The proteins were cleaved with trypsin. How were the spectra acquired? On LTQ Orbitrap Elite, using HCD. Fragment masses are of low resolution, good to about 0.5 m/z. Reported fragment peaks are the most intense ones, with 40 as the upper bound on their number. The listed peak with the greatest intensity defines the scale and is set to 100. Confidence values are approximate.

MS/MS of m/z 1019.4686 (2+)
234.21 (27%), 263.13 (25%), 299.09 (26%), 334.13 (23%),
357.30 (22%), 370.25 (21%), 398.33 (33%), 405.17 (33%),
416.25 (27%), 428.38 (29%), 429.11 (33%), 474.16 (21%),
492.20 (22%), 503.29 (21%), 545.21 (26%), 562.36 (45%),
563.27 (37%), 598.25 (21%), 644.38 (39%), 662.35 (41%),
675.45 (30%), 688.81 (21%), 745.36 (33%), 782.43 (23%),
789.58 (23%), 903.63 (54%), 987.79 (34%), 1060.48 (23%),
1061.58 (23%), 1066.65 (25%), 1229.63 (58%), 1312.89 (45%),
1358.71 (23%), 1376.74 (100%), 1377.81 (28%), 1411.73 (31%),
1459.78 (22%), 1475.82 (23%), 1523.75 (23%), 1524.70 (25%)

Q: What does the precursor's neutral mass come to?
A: M = (m/z − 1.00728) × 2 = 2036.923 Da.

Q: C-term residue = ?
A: Lysine, written K.

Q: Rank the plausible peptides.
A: AAM[+15.9949]DSAVM[+15.9949]YYNNLTNISK, probability 0.99

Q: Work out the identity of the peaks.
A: 234.21 is y2 | 405.17 is b4 | 474.16 is b5-H2O | 492.20 is b5 | 545.21 is b6-H2O | 562.36 is y5 | 644.38 is b7-H2O | 662.35 is b7 | 675.45 is y6 | 688.81 is y11^2+ | 789.58 is y7 | 903.63 is y8 | 1066.65 is y9 | 1229.63 is y10 | 1358.71 is y11-H2O | 1376.74 is y11 | 1377.81 is y11 M+1 | 1475.82 is y12

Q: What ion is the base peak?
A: The ion at m/z 1376.74 is y11, corresponding to the last 11 residues (MYYNNLTNISK), charge 1+.

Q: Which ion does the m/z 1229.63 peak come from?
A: You are looking at y10 at m/z 1229.63, which corresponds to the last 10 residues (YYNNLTNISK), charge 1+.